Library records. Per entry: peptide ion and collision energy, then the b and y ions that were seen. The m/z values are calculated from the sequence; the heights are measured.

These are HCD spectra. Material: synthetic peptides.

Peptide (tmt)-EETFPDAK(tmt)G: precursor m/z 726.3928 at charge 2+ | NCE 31
* 359.2128	20 "b1"
* 433.2972	10 "y2"
* 488.2554	30 "b2"
* 504.3343	100 "y3"
* 589.3031	38 "b3"
* 688.8768	24 "b8 2+"
* 716.4140	89 "y5"
* 736.3715	55 "b4"
* 863.4824	19 "y6"
* 948.4512	82 "b6"
* 964.5301	25 "y7"
* 1019.4883	12 "b7"
* 1093.5728	25 "y8"

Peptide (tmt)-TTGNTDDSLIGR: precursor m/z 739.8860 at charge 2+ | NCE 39
* 175.1190	33 "y1"
* 232.1404	15 "y2"
* 331.2179	27 "b1"
* 345.2245	9 "y3"
* 432.2656	11 "b2"
* 458.3085	5 "y4"
* 489.2870	6 "b3"
* 545.3406	100 "y5"
* 603.3300	13 "b4"
* 660.3675	40 "y6"
* 704.3776	6 "b5"
* 775.3945	6 "y7"
* 819.4046	19 "b6"
* 876.4421	3 "y8"
* 934.4315	29 "b7"
* 990.4850	2 "y9"
* 1021.4636	19 "b8"
* 1047.5065	8 "y10"
* 1134.5476	12 "b9"
* 1148.5542	10 "y11"
* 1247.6317	2 "b10"
* 1304.6532	5 "b11"

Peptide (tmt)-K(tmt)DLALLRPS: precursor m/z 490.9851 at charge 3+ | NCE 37
* 203.1026	40 "y2"
* 294.2177	8 "b1 2+"
* 351.7312	100 "b2 2+"
* 359.2037	2 "y3"
* 408.2732	20 "b3 2+"
* 443.7917	52 "b4 2+"
* 472.2878	8 "y4"
* 500.3338	62 "b5 2+"
* 556.8758	25 "b6 2+"
* 585.3719	8 "y5"
* 656.4090	12 "y6"
* 769.4930	25 "y7"
* 884.5200	5 "y8"

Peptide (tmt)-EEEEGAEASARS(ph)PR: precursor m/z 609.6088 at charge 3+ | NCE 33
* 175.1190	6 "y1"
* 272.1717	100 "y2"
* 359.2128	1 "b1"
* 377.1738	2 "y6 2+"
* 412.6924	6 "y7 2+"
* 439.1701	1 "y3"
* 488.2554	3 "b2"
* 541.2429	3 "y10 2+"
* 605.7642	1 "y11 2+"
* 617.2980	6 "b3"
* 666.3083	2 "y5"
* 694.8282	9 "b11 2+"
* 746.3406	6 "b4"
* 753.3403	3 "y6"
* 778.3274	26 "b12 2+"
* 803.3621	9 "b5"
* 824.3774	2 "y7"
* 874.3992	7 "b6"
* 1003.4418	7 "b7"

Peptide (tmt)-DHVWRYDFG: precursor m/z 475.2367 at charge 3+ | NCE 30
* 223.1077	11 "y2"
* 241.6317	30 "b2 2+"
* 291.1659	7 "b3 2+"
* 345.1971	27 "b1"
* 384.2055	2 "b4 2+"
* 462.2561	7 "b5 2+"
* 471.7271	2 "y7 2+"
* 482.2561	100 "b2"
* 543.7878	2 "b6 2+"
* 581.3245	8 "b3"
* 601.3012	77 "b7 2+"
* 657.2991	10 "y5"
* 674.8354	5 "b8 2+"
* 843.3784	50 "y6"
* 942.4468	8 "y7"

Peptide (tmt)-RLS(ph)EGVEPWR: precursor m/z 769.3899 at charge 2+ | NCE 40
* 175.1190	90 "y1"
* 361.1983	5 "y2"
* 386.2713	35 "b1"
* 426.7125	2 "b5 2+"
* 458.2510	100 "y3"
* 499.3554	12 "b2"
* 587.2936	5 "y4"
* 743.3835	22 "y6"
* 872.4261	7 "y7"

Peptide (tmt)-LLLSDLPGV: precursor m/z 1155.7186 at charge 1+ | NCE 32
* 272.1605	6 "y3"
* 343.2543	15 "b1"
* 385.2445	1 "y4"
* 456.3383	23 "b2"
* 569.4224	19 "b3"
* 656.4544	8 "b4"
* 771.4814	100 "b5"
* 884.5654	39 "b6"
* 981.6182	2 "b7"
* 1038.6396	2 "b8"

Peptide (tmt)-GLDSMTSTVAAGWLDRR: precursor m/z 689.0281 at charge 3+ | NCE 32
* 166.1137	100 "y2 2+"
* 175.1190	35 "y1"
* 287.1917	5 "b1"
* 331.2201	26 "y2"
* 400.2757	7 "b2"
* 401.7196	5 "y6 2+"
* 437.2381	5 "y7 2+"
* 472.7567	7 "y8 2+"
* 522.2909	5 "y9 2+"
* 602.3347	35 "b4"
* 616.3307	2 "y11 2+"
* 733.3752	35 "b5"
* 775.8908	28 "y14 2+"
* 802.4318	7 "y6"
* 833.4043	5 "y15 2+"
* 834.4229	19 "b6"
* 889.9464	2 "y16 2+"
* 921.4549	14 "b7"
* 944.5061	9 "y8"
* 945.9827	14 "b16 2+"
* 1022.5026	19 "b8"
* 1043.5745	2 "y9"
* 1121.5710	7 "b9"
* 1192.6082	7 "b10"
* 1231.6542	2 "y11"
* 1263.6453	2 "b11"
* 1320.6666	2 "b12"
* 1734.8571	12 "b15"

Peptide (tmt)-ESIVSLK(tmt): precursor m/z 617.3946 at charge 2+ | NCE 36
* 359.2128	72 "b1"
* 376.2757	79 "y1"
* 446.2448	72 "b2"
* 489.3598	41 "y2"
* 559.3289	95 "b3"
* 576.3918	100 "y3"
* 658.3973	99 "b4"
* 675.4603	89 "y4"
* 745.4293	54 "b5"
* 788.5443	26 "y5"
* 858.5134	27 "b6"
* 875.5764	78 "y6"